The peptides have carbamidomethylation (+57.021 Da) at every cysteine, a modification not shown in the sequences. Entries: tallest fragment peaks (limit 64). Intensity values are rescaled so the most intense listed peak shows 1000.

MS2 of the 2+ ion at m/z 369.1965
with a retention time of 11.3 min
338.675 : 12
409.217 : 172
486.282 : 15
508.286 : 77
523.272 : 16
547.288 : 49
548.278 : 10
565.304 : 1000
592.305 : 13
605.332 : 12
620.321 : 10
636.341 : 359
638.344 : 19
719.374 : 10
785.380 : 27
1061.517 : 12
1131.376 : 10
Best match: TAGVSFR
Chance of being right: 99%
Formula: C32H52N10O10
Mass error: -11.3 ppm
From protein: ABC transporter domain-containing protein (PDIGIT_LOCUS3732, A0A9W4U8C4)
Residues: 149-155
Organism: Periconia digitata
Measured neutral mass: 736.378 Da
Order taken from the database: S5-R7
Labelled peaks: 409.217 -> y3, 508.286 -> y4, 547.288 -> y5-H2O, 548.278 -> y5-NH3, 565.304 -> y5, 636.341 -> y6

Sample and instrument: Material from Periconia digitata was analysed. Protein cleavage by trypsin. For these measurements the instrument was timsTOF Pro.